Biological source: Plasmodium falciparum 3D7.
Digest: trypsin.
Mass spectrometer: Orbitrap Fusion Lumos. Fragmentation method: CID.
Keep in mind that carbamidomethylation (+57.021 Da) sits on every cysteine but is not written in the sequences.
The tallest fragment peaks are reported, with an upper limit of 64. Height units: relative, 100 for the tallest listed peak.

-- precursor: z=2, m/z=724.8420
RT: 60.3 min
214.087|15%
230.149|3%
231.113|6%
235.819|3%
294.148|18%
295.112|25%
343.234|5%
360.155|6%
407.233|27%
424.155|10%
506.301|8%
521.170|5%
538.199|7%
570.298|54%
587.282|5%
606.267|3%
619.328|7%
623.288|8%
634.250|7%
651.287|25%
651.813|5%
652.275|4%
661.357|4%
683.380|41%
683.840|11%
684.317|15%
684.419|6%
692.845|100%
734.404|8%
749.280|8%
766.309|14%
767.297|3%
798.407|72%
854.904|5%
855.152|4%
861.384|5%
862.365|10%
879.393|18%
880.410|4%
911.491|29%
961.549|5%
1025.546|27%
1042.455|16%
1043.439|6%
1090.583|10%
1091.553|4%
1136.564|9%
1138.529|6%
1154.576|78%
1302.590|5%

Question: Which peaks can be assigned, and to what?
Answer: 294.148 is y2; 407.233 is y3; 570.298 is y4; 683.380 is y5; 798.407 is y6; 911.491 is y7; 1025.546 is y8; 1154.576 is y9; 295.112 is b2; 424.155 is b3; 538.199 is b4; 651.287 is b5; 766.309 is b6; 879.393 is b7; 1042.455 is b8; 1302.590 is b10; 230.149 is y2-CH4SO; 343.234 is y3-CH4SO; 506.301 is y4-CH4SO; 1090.583 is y9-CH4SO; 1136.564 is y9-H2O; 231.113 is b2-CH4SO; 360.155 is b3-CH4SO; 521.170 is b4-NH3; 587.282 is b5-CH4SO; 634.250 is b5-NH3; 749.280 is b6-NH3; 861.384 is b7-H2O; 862.365 is b7-NH3; 623.288 is a5; 692.845 is precursor-CH4SO 2+

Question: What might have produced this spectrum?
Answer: FM[Oxidation]ENLDLYIM[Oxidation]K, probability 99%

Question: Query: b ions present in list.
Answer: b2, b3, b4, b5, b6, b7, b8 and b10.

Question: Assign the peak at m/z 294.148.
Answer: m/z 294.148: y2, the last 2 residues (MK), charge 1+.

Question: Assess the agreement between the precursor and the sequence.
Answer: The calculated value is m/z 724.8436, and the resulting error is -2.3 ppm.

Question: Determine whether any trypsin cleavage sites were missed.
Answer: Missed sites: 0.